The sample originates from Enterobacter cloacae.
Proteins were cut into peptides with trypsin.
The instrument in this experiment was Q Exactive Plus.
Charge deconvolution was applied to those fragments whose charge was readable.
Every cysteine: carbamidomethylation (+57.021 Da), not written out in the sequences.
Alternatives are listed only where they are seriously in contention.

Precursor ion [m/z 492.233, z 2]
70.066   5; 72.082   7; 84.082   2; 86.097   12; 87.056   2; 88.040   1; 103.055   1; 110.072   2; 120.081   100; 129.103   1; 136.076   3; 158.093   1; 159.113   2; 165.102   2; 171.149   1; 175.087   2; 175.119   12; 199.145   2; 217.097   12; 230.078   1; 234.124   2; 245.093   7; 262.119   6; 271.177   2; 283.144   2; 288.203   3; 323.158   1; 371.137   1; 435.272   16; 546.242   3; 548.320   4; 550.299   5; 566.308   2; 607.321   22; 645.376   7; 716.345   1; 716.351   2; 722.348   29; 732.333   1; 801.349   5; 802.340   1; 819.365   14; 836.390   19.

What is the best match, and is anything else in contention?
FNDGDFLR
Match confidence: high

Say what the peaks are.
120.081 (immonium F), 722.348 (y6+), 607.321 (y5+), 836.390 (y7+), 435.272 (y3+), 819.365 (y7-NH3+), 175.119 (y1+), 86.097 (immonium L/I), 245.093 (b2-NH3+), 262.119 (b2+), 550.299 (y4+), 288.203 (y2+), 234.124 (a2+), 271.177 (y2-NH3+), 87.056 (immonium N), 88.040 (immonium D), 230.078 (int ND), 158.093 (y1-NH3+)

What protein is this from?
Alpha-1,4 glucan phosphorylase (TUM16652_09020, A0ABD0BL96), residues 234 to 241; the same sequence is also encoded elsewhere (other genes: 9).

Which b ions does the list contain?
b2.

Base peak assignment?
The peak at m/z 120.081 is assigned to immonium F, which represents the immonium ion of phenylalanine.